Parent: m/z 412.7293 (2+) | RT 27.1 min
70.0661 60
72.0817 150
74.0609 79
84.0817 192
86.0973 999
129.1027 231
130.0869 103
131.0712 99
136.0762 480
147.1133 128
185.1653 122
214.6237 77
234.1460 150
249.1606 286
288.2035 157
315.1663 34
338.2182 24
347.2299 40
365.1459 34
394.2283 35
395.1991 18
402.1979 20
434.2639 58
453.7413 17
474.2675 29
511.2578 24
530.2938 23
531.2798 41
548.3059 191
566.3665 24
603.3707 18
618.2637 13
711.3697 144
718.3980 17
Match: LYNSLSK (almost certain, 98%)
PTMs: none; Error: +0.1 ppm; Share of listed intensity explained: 77%; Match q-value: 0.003; Residues whose order the peaks leave open: none
Annotated peaks: {"84.08": "Imm-K-NH3", "86.10": "Imm-L/I", "129.10": "y1-H2O", "130.09": "y1-NH3", "136.08": "Imm-Y", "147.11": "y1", "234.15": "y2", "249.16": "a2", "315.17": "internal NSL", "347.23": "y3", "365.15": "internal YNS", "402.20": "internal NSLS", "434.26": "y4", "530.29": "y5-H2O", "531.28": "y5-NH3", "548.31": "y5", "711.37": "y6"}

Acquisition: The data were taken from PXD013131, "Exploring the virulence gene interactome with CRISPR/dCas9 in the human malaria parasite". The sample material stems from Plasmodium falciparum 3D7. Recorded for this sample: strain: 3D7. The digest was prepared with trypsin. Tandem mass spectra were obtained on Q Exactive HF-X by means of HCD fragmentation.